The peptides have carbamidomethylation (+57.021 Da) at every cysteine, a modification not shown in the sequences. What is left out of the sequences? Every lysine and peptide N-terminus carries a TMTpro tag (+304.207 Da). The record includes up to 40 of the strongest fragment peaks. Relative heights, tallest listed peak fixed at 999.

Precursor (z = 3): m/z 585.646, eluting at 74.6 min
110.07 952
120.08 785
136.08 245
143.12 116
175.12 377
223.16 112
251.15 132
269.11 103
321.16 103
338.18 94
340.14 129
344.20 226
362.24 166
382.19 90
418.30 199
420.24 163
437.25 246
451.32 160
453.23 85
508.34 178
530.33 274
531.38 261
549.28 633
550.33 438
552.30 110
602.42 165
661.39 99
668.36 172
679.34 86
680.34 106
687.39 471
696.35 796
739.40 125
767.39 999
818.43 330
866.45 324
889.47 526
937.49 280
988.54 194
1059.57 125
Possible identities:
  DEFAVAMHLVYR: firm
PTMs: only the fixed ones
Matched intensity: 81%
Stretches of unproven order: none
Annotated peaks:
- 175.12: y1
- 338.18: y2
- 437.25: y3
- 550.33: y4
- 687.39: y5
- 344.20: y5++
- 818.43: y6
- 889.47: y7
- 988.54: y8
- 1059.57: y9
- 420.24: b1
- 549.28: b2
- 696.35: b3
- 767.39: b4
- 866.45: b5
- 937.49: b6
- 321.16: y2-NH3
- 739.40: a4
- 223.16: int HL-CO
- 251.15: int HL
- 269.11: int MH
- 340.14: int AMH
- 382.19: int MHL
- 453.23: int AMHL
- 110.07: Imm-H
- 120.08: Imm-F
- 136.08: Imm-Y

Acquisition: Sample source (organism): Homo sapiens. The sample: material: cells. Digested with trypsin. Fragment ions were generated by HCD.